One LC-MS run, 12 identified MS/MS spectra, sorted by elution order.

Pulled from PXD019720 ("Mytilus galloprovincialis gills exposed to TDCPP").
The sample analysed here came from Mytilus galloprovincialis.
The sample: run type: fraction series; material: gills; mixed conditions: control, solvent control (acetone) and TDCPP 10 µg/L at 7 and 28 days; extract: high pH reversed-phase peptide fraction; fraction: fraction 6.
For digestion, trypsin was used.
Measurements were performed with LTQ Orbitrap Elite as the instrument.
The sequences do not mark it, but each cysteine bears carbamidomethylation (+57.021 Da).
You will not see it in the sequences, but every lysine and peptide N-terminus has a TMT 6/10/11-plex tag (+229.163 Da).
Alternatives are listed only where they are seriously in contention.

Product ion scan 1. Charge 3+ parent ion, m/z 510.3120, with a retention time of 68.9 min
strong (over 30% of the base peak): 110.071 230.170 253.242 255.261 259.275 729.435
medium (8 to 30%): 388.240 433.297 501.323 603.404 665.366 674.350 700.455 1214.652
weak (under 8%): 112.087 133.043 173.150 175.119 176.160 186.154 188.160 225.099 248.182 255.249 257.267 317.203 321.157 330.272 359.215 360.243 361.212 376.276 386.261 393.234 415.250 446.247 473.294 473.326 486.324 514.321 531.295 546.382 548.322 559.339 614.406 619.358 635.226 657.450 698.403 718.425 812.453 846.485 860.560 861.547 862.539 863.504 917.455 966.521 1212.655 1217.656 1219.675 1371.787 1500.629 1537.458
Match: ESIRNPGIGK
Est. probability: 0.90
Close rivals: nothing close
Formula: C61[13C]8H119N17[15N]2O19
Mass error: +0.2 ppm
Backbone bonds with an ion: 7 of 9
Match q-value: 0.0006
Precursor neutral mass: 1527.914 Da
Residues the ladder does not order: I3-N5
What each peak is:
mz,ion
112.087,imm. R-NH3
230.170,tag ion
359.215,b1
376.276,y1
433.297,y2
446.247,b2
546.382,y3
603.404,y4
698.403,b4-NH3
700.455,y5
812.453,b5-NH3
966.521,b7-NH3

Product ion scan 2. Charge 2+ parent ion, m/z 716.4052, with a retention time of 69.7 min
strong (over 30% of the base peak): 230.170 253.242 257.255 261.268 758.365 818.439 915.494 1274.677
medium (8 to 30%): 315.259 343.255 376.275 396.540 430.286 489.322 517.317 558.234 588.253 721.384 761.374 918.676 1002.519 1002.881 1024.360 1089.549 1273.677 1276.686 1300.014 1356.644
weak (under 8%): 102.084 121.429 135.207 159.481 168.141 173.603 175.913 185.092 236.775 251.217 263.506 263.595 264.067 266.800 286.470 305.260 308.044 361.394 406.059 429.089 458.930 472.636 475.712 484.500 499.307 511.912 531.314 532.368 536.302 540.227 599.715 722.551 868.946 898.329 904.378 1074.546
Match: LSSPPGQCK
Est. probability: 0.99
Close rivals: nothing close
Formula: C56[13C]8H108N14[15N]2O18S
Mass error: +0.1 ppm
Backbone bonds with an ion: 7 of 8
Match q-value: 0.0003
Precursor neutral mass: 1430.796 Da
Residues the ladder does not order: G6-Q7
What each peak is:
mz,ion
230.170,tag ion
315.259,a1
343.255,b1
376.275,y1
430.286,b2
489.322,a3
499.307,b3-H2O
517.317,b3
536.302,y2
721.384,y4
818.439,y5
915.494,y6
1002.519,y7
1089.549,y8

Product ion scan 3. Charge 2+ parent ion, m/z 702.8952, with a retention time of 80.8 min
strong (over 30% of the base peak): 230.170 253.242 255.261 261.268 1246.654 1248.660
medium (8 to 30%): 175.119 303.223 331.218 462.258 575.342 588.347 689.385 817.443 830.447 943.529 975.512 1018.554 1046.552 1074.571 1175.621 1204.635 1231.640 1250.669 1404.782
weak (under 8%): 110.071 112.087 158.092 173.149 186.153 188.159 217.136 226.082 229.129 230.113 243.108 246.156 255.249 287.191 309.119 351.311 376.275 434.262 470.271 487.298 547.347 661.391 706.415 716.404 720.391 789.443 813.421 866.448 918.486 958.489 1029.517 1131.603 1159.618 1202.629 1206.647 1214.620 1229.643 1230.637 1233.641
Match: TMINQTGAIAR
Est. probability: 0.99
Close rivals: nothing close
Formula: C56[13C]4H106N17[15N]O18S
Mass error: +0.1 ppm
Backbone bonds with an ion: 10 of 10
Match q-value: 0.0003
Precursor neutral mass: 1403.776 Da
Residues the ladder does not order: none
What each peak is:
mz,ion
112.087,imm. R-NH3
158.092,y1-NH3
175.119,y1
229.129,y2-NH3
230.113,internal TGA
230.170,tag ion
246.156,y2
303.223,a1
331.218,b1
434.262,a2
462.258,b2
470.271,y5-NH3
487.298,y5
547.347,a3
575.342,b3
588.347,y6
661.391,a4
689.385,b4
716.404,y7
789.443,a5
813.421,y8-NH3
817.443,b5
830.447,y8
918.486,b6
943.529,y9
958.489,b7-NH3
975.512,b7
1018.554,a8
1029.517,b8-NH3
1046.552,b8
1074.571,y10
1404.782,precursor

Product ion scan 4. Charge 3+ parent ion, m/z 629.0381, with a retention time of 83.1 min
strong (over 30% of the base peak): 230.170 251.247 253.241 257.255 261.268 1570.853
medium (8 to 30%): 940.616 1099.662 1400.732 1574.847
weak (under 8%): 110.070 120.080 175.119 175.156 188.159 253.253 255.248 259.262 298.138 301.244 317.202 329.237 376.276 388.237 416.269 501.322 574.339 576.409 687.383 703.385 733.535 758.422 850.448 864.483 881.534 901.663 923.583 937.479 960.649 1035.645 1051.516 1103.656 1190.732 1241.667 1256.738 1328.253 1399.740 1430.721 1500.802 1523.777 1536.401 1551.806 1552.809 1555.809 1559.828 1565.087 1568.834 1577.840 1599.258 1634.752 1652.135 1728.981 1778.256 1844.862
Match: VSASEFSNTKK
Est. probability: 0.90
Close rivals: nothing close
Formula: C75[13C]12H144N17[15N]3O25
Mass error: -0.0 ppm
Backbone bonds with an ion: 9 of 10
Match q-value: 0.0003
Precursor neutral mass: 1884.092 Da
Residues the ladder does not order: A3-S4
What each peak is:
mz,ion
120.080,imm. F
230.170,tag ion
301.244,a1
329.237,b1
376.276,y1
416.269,b2
574.339,b4
703.385,b5
733.535,y2
850.448,b6
937.479,b7
1035.645,y5
1051.516,b8

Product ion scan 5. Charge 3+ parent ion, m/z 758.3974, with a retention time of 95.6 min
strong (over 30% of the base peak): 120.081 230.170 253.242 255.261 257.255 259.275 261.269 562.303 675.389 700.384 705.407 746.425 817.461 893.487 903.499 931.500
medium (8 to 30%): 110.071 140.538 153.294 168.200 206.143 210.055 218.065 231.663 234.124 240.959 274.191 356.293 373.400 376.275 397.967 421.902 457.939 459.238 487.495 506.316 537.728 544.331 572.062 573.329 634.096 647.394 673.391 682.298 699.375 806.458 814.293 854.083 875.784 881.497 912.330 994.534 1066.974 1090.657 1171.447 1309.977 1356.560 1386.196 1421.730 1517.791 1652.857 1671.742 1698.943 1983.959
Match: STGSLAANFNSTSTSNQK
Est. probability: 0.99
Close rivals: nothing close
Formula: C89[13C]8H159N25[15N]2O35
Mass error: +0.1 ppm
Backbone bonds with an ion: 10 of 17
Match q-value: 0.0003
Precursor neutral mass: 2272.170 Da
Residues the ladder does not order: S1-S4, F9-S11, S15-Q17
What each peak is:
mz,ion
120.081,imm. F
230.170,tag ion
376.275,y1
562.303,b4
647.394,a5
675.389,b5
705.407,y4
746.425,b6
806.458,y5
817.461,b7
893.487,y6
931.500,b8
994.534,y7

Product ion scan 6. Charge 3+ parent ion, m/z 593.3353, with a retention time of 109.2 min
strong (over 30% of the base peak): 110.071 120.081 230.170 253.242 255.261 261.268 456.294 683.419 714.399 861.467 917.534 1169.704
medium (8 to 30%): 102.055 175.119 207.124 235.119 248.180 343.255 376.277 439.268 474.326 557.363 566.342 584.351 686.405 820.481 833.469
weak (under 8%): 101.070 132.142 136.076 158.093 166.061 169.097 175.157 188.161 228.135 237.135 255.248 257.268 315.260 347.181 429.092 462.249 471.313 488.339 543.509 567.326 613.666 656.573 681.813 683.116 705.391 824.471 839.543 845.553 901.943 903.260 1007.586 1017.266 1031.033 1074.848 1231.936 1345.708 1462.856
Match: LNQEFPHVQPALR
Est. probability: 0.98
Close rivals: nothing close
Formula: C78[13C]4H129N22[15N]O21
Mass error: +0.2 ppm
Backbone bonds with an ion: 8 of 12
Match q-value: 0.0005
Precursor neutral mass: 1776.984 Da
Residues the ladder does not order: N2-E4, P10-L12
What each peak is:
mz,ion
101.070,imm. Q
102.055,imm. E
110.071,imm. H
120.081,imm. F
158.093,y1-NH3
169.097,internal PA
175.119,y1
207.124,internal PH-CO
228.135,internal VQ
230.170,tag ion
235.119,internal PH
237.135,internal HV
315.260,a1
343.255,b1
439.268,y4-NH3
456.294,y4
462.249,internal PHVQ
557.363,a3
567.326,y5-NH3
584.351,y5
683.419,y6
686.405,a4
714.399,b4
820.481,y7
833.469,a5
861.467,b5
917.534,y8

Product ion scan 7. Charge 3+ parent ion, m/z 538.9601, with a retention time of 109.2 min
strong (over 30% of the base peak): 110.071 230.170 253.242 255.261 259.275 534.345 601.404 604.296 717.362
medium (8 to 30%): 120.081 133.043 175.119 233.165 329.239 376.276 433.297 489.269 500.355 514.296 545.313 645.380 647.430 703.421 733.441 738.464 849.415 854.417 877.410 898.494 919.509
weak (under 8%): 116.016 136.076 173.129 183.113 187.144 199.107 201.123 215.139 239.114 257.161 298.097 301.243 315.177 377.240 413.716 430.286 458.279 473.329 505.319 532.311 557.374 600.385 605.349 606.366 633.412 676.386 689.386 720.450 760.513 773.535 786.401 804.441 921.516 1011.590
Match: VCDICHTILVR
Est. probability: 0.99
Close rivals: nothing close
Formula: C66[13C]4H120N19[15N]O19S2
Mass error: +0.0 ppm
Backbone bonds with an ion: 8 of 10
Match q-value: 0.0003
Precursor neutral mass: 1613.858 Da
Residues the ladder does not order: I8-V10
What each peak is:
mz,ion
110.071,imm. H
133.043,imm. C(cam)
175.119,y1
230.170,tag ion
257.161,y2-NH3
301.243,a1
329.239,b1
489.269,b2
500.355,y4
601.404,y5
604.296,b3
720.450,y6-H2O
738.464,y6
849.415,a5
877.410,b5
898.494,y7

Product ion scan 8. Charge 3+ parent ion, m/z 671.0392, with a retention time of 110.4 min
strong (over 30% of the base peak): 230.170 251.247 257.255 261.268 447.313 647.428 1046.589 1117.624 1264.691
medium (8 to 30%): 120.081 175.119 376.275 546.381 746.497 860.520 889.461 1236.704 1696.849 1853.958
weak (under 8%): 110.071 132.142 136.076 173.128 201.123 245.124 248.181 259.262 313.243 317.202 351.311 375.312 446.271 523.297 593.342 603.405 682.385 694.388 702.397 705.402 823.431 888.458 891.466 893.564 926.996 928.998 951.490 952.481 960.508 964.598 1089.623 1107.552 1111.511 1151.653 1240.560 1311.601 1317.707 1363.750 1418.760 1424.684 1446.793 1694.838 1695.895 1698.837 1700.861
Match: KLAECGAETFALSR
Est. probability: 0.99
Close rivals: nothing close
Formula: C82[13C]8H149N21[15N]2O26S
Mass error: -0.8 ppm
Backbone bonds with an ion: 10 of 13
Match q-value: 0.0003
Precursor neutral mass: 2010.096 Da
Residues the ladder does not order: G6-A7, A11-S13
What each peak is:
mz,ion
120.081,imm. F
175.119,y1
230.170,tag ion
245.124,y2-NH3
446.271,y4
593.342,y5
694.388,y6
823.431,y7
951.490,y9
1111.511,y10
1240.560,y11
1311.601,y12
1418.760,b9
1424.684,y13

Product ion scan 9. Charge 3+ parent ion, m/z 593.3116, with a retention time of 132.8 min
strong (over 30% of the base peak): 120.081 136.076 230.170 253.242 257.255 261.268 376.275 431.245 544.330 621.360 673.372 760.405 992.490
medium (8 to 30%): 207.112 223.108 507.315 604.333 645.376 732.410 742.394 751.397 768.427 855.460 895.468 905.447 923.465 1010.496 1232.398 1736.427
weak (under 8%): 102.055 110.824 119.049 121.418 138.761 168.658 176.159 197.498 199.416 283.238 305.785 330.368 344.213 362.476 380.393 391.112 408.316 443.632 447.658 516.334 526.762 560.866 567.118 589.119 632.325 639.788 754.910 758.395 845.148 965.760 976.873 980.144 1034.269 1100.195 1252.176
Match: NSLESYSFNMK
Est. probability: 0.99
Close rivals: nothing close
Formula: C73[13C]8H126N16[15N]2O24S
Mass error: +0.4 ppm
Backbone bonds with an ion: 10 of 10
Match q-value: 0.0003
Precursor neutral mass: 1776.913 Da
Residues the ladder does not order: none
What each peak is:
mz,ion
102.055,imm. E
120.081,imm. F
136.076,imm. Y
230.170,tag ion
344.213,b1
376.275,y1
431.245,b2
507.315,y2
516.334,a3
544.330,b3
604.333,y3-NH3
621.360,y3
645.376,a4
673.372,b4
732.410,a5
742.394,b5-H2O
751.397,y4-NH3
760.405,b5
768.427,y4
855.460,y5
895.468,a6
923.465,b6
992.490,b7-H2O
1010.496,b7

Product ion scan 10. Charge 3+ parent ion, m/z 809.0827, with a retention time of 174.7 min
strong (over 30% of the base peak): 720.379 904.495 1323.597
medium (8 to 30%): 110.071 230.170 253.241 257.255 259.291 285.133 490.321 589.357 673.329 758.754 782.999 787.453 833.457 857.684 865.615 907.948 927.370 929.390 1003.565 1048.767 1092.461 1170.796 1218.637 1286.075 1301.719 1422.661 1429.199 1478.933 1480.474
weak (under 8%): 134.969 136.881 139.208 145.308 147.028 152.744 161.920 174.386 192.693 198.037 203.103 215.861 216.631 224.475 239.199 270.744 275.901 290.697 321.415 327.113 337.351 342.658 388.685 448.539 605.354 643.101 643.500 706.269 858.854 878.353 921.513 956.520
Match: FLDDIAVVGGENGVHFTYSR
Est. probability: 0.90
Close rivals: nothing close
Formula: C107[13C]4H166N27[15N]O33
Mass error: -0.6 ppm
Backbone bonds with an ion: 8 of 19
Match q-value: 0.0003
Precursor neutral mass: 2424.226 Da
Residues the ladder does not order: F1-L2, G9-H15, F16-R20
What each peak is:
mz,ion
110.071,imm. H
230.170,tag ion
285.133,internal HF
490.321,b2
605.354,b3
673.329,y5
720.379,b4
833.457,b5
904.495,b6
1003.565,b7
1323.597,y12
1422.661,y13

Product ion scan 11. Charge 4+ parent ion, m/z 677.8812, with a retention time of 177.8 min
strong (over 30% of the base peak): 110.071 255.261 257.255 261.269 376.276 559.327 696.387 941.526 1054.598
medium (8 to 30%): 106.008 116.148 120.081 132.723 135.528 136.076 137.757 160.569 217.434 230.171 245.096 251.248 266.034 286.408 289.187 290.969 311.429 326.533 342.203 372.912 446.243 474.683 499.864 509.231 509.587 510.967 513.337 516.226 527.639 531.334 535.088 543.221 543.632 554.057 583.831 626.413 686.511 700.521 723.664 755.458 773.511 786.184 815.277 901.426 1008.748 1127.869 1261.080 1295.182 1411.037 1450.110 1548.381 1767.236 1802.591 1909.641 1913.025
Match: ESIHILDIAAGTGFLGEELHK
Est. probability: 0.90
Close rivals: nothing close
Formula: C117[13C]8H200N28[15N]2O36
Mass error: +0.2 ppm
Backbone bonds with an ion: 9 of 20
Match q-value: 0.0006
Precursor neutral mass: 2707.496 Da
Residues the ladder does not order: E1-S2, I5-F14, G16-E17
What each peak is:
mz,ion
110.071,imm. H
120.081,imm. F
230.171,tag ion
342.203,internal ILD
376.276,y1
446.243,b2
509.231,internal EELH
513.337,y2
531.334,a3
559.327,b3
626.413,y3
696.387,b4
755.458,y4
941.526,y6
1054.598,y7

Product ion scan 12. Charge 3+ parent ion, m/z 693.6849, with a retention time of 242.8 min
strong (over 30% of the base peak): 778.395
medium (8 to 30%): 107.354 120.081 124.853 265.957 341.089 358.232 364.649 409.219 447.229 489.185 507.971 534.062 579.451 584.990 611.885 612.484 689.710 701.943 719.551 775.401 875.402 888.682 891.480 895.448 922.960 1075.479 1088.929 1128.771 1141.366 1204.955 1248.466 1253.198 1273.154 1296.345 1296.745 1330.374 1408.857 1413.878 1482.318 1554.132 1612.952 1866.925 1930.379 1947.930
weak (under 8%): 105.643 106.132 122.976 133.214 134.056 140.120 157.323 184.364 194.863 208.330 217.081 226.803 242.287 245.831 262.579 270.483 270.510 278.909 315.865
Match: QGFTDLLAEGFFDSFR
Est. probability: 0.90
Close rivals: nothing close
Formula: C94[13C]4H140N21[15N]O28
Mass error: +0.8 ppm
Backbone bonds with an ion: 6 of 15
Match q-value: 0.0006
Precursor neutral mass: 2078.033 Da
Residues the ladder does not order: G2-D5, A8-E9, G10-D13, S14-R16
What each peak is:
mz,ion
120.081,imm. F
358.232,b1
409.219,y3
778.395,b5
875.402,y7
891.480,b6
1075.479,y9